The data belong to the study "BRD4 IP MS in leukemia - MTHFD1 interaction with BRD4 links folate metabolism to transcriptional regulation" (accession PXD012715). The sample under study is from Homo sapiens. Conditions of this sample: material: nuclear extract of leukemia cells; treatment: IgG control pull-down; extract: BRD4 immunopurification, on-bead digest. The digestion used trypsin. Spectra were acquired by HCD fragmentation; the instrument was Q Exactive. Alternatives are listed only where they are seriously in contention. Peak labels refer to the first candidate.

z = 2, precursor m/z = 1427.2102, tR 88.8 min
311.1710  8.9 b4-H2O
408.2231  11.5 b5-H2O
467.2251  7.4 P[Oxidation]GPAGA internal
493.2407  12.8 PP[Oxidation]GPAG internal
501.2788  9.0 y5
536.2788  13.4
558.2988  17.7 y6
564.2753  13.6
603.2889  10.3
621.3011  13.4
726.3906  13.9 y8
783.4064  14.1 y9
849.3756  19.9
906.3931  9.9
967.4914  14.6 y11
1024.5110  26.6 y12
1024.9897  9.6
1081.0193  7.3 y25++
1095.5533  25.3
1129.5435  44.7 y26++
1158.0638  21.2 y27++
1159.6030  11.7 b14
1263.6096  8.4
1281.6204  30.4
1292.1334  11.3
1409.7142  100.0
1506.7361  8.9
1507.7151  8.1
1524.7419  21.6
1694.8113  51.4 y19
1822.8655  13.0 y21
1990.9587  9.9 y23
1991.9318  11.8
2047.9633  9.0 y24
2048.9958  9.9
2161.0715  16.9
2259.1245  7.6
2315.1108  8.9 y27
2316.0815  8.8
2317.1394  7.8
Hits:
#1 GLTGPIGPP[Oxidation]GPAGAPGDKGESGPSGPAGPTGAR (prob. 40%)
Neutral mass: 2852.406 Da